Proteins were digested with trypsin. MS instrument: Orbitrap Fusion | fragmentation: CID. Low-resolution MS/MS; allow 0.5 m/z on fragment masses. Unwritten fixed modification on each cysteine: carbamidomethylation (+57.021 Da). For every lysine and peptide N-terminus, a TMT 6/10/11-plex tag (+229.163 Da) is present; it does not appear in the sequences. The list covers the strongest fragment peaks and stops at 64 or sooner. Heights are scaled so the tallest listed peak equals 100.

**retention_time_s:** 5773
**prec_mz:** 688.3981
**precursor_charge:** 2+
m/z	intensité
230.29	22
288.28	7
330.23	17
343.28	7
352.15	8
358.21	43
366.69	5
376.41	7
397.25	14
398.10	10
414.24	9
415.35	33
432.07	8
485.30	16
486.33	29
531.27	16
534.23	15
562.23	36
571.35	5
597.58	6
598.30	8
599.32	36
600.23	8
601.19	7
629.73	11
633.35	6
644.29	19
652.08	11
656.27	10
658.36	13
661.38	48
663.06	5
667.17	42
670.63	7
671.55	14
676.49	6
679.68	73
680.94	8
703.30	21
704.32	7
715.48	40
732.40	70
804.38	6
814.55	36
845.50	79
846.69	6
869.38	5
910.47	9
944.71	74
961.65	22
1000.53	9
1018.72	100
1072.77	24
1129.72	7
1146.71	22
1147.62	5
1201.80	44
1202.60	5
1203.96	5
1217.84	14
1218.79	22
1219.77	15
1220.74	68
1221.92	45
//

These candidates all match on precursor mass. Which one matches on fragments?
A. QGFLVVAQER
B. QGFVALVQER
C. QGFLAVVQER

Choice B (QGFVALVQER).

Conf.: 99%
Assignments:
mz,ion
432.07,y3
531.27,y4
715.48,y6
814.55,y7
961.65,y8
1018.72,y9
358.21,b1
415.35,b2
562.23,b3
661.38,b4
732.40,b5
845.50,b6
944.71,b7
1072.77,b8
1201.80,b9
414.24,y3-H2O
1000.53,y9-H2O
397.25,b2-H2O
330.23,a1
534.23,a3
633.35,a4
644.29,y5 or b4-NH3
679.68,p-H2O++
846.69,b6 13C